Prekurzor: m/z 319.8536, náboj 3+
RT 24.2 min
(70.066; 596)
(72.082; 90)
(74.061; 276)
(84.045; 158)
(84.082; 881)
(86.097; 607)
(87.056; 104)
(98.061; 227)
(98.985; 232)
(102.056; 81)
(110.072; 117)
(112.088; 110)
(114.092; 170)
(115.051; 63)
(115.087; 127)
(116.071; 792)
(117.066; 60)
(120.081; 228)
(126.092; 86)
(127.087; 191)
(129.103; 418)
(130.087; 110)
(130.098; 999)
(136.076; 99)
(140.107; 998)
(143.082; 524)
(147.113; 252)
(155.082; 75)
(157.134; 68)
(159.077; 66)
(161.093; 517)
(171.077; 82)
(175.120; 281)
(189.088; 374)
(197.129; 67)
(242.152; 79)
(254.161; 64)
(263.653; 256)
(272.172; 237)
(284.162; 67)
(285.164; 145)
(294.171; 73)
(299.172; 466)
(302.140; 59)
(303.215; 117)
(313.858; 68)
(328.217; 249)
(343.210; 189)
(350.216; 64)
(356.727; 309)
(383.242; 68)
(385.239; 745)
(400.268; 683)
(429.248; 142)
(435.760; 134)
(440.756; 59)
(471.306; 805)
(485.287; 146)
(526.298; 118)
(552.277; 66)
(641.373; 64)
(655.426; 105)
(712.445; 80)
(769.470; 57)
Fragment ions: 147.113 -> y1 +K, 74.061 -> y1^2, 303.215 -> y2 +R, 400.268 -> y3 +P, 471.306 -> y4 +A, 655.426 -> y5 +K[+56.0262], 328.217 -> y5^2, 712.445 -> y6 +G, 356.727 -> y6^2, 769.470 -> y7 +G, 385.239 -> y7^2, 435.760 -> y8^2 +T, 189.088 -> b2 +ST, 129.103 -> y1-18, 130.087 -> y1-17, 383.242 -> y3-17, 171.077 -> b2-18, 161.093 -> a2, 299.172 -> int. GGK[+56.0262], 70.066 -> imm P, 84.082 -> imm K-17, 112.088 -> imm R-17
Call: STGGK[+56.0262]APRK (confidence 90%)
Mods: propionylation on K5
Calculated monoisotopic mass: 956.5403 Da
Mass error: -1.4 ppm
Share of listed intensity explained: 47%
Bonds covered: 8 of 8
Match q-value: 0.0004
Measured neutral mass: 956.539 Da

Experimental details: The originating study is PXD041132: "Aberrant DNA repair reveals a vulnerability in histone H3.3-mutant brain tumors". The sample derives from Homo sapiens. Conditions of this sample: strain: U2OS; material: cells (histone gel bands from total extract). The protein sample was treated with trypsin for digestion. For these measurements the instrument was Q Exactive HF and fragmentation was done by HCD.